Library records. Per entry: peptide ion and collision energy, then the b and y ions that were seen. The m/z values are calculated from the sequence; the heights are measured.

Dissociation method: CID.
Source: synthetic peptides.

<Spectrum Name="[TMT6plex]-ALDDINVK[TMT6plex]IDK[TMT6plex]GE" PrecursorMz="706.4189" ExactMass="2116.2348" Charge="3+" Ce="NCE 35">
<mz>301.2073 414.2914 529.3184 562.3398 574.3580 623.8922 644.3453 664.4030 677.3668 680.9136 720.9449 737.4557 757.4293 778.4584 790.4508 794.9692 852.4826 871.4723 909.0247 970.5406 985.5981 1147.7087 1246.7771 1360.8201 1555.9095</mz>
<intensity>8 6 28 79 15 16 60 39 21 10 10 91 6 100 16 45 15 12 12 13 2 5 1 1 2</intensity>
<ion>"b1" "b2" "b3" "y3" "y6++" "y7++" "b4" "b8++" "y4" "y8++" "b9++" "y9++" "b5" "b10++" "y5" "y10++" "y11++" "b6" "y12++" "b7" "b12++" "y6" "y7" "y8" "b10"</ion>
</Spectrum>

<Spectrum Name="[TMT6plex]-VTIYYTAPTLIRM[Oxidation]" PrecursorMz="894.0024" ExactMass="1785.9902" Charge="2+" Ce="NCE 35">
<mz>329.2386 430.2863 543.3704 622.8208 706.4337 746.4229 811.4794 817.4600 869.4970 918.5077 970.5447 1041.5818 1081.5710 1244.6344 1458.7661</mz>
<intensity>17 17 33 17 33 100 83 17 33 17 33 33 17 33 33</intensity>
<ion>"b1" "b2" "b3" "y10++" "b4" "y6" "b12++" "y7" "b5" "y8" "b6" "b7" "y9" "y10" "y12"</ion>
</Spectrum>

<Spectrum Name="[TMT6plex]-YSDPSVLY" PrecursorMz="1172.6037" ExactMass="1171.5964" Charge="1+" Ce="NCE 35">
<mz>393.2336 394.2336 480.2656 481.2657 578.3184 595.2925 693.3454 779.3773 780.3774 878.4457 991.5298</mz>
<intensity>4 2 5 4 3 100 1 6 11 18 15</intensity>
<ion>"b1" "y3" "b2" "y4" "y5" "b3" "y6" "b5" "y7" "b6" "b7"</ion>
</Spectrum>

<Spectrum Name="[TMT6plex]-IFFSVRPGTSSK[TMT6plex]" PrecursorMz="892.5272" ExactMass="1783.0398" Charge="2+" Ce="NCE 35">
<mz>343.2543 376.2757 463.3078 481.2850 490.3227 530.8193 550.3398 574.3353 617.8609 637.3911 647.8694 651.3875 661.3770 704.8929 708.4089 721.4037 724.4232 805.4617 823.4915 961.5628 979.5927 1060.6312 1076.6454 1133.6669 1147.6632 1234.7146 1294.7317 1321.7466 1408.7786 1441.8000</mz>
<intensity>29 15 5 2 22 5 6 3 1 19 4 4 1 4 5 9 14 100 13 10 36 8 2 3 20 3 19 2 8 45</intensity>
<ion>"b1" "y1" "y2" "y7++" "b2" "y8++" "y3" "y9++" "b9++" "b3" "y10++" "y4" "b10++" "b11++" "y5" "y11++" "b4" "y6" "b5" "y7" "b6" "y8" "b7" "b8" "y9" "b9" "y10" "b10" "b11" "y11"</ion>
</Spectrum>

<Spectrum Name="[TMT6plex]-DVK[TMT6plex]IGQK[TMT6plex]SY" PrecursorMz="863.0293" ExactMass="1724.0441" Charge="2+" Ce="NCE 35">
<mz>345.1971 444.2656 457.8074 550.3474 626.3711 641.4002 690.9344 728.9764 754.4297 772.4924 801.5234 811.4511 914.6075 924.5352 971.6290 1099.6876 1281.7931 1380.8615</mz>
<intensity>8 3 2 1 6 7 100 23 4 26 18 22 11 12 3 5 5 8</intensity>
<ion>"b1" "b2" "b4++" "b6++" "y3" "y7++" "y8++" "b7++" "y4" "b8++" "b3" "y5" "b4" "y6" "b5" "b6" "y7" "y8"</ion>
</Spectrum>

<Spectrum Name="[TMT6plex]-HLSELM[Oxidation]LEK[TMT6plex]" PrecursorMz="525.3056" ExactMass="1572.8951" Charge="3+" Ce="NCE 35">
<mz>309.7048 348.6975 367.2291 376.2757 383.2225 405.2396 439.7646 478.7573 480.3132 504.2859 505.3183 535.2993 547.8019 567.3452 599.8206 604.3439 618.4024 696.3878 765.4378 809.4719 956.5073</mz>
<intensity>5 7 3 39 15 24 9 100 6 52 54 16 2 5 37 1 41 10 9 11 4</intensity>
<ion>"y3++" "b4++" "b1" "y1" "y4++" "b5++" "y5++" "b6++" "b2" "y6++" "y2" "b7++" "y7++" "b3" "b8++" "y8++" "y3" "b4" "y4" "b5" "b6"</ion>
</Spectrum>

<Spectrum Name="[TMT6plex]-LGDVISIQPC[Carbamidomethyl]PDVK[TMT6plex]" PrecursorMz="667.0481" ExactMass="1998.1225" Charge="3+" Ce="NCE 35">
<mz>343.2543 344.2156 376.2757 400.2757 424.2309 472.7573 475.3441 515.3027 536.7866 590.3711 593.3286 614.3711 636.8446 687.4238 693.3867 727.4551 742.9208 800.4343 814.4872 828.9451 847.4545 927.5712 944.5073 1055.6299 1072.5658 1312.7133</mz>
<intensity>3 9 15 1 2 100 5 3 16 3 50 9 12 41 3 18 2 1 15 2 4 12 79 63 5 2</intensity>
<ion>"b1" "y4++" "y1" "b2" "y5++" "y6++" "y2" "b3" "y7++" "y3" "y8++" "b4" "y9++" "y4" "y10++" "b5" "y11++" "y12++" "b6" "y13++" "y5" "b7" "y6" "b8" "y7" "b10"</ion>
</Spectrum>